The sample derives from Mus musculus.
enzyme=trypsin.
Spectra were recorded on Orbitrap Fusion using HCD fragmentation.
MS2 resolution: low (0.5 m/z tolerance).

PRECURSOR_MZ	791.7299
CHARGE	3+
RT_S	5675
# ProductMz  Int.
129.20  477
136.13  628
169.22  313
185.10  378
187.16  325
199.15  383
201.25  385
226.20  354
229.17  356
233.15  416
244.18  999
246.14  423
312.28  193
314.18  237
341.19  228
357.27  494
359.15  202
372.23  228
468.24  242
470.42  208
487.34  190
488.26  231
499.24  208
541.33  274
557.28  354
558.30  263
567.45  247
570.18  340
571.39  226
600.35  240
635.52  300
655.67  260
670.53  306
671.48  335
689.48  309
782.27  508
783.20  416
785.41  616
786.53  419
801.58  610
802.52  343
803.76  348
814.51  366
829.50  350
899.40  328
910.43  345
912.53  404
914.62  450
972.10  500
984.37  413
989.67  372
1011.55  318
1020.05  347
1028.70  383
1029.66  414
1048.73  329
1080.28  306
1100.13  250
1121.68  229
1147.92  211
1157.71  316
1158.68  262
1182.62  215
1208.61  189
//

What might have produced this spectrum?
* MNLEEQSQQQENLMLSILPK (99%)

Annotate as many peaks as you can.
226.20 is y2-H2O, 244.18 is y2, 246.14 is b2, 341.19 is b3-H2O, 357.27 is y3, 359.15 is b3, 470.42 is y4, 488.26 is b4, 557.28 is y5, 670.53 is y6, 801.58 is y7, 802.52 is y7 isotope, 914.62 is y8, 1028.70 is y9, 1121.68 is y19^2+, 1157.71 is y10, 1158.68 is y10 isotope

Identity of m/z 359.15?
m/z 359.15 corresponds to b3, i.e. the first 3 residues (MNL), charge 1+.

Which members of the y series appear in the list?
y2, y3, y4, y5, y6, y7, y8, y9, y10 and y19.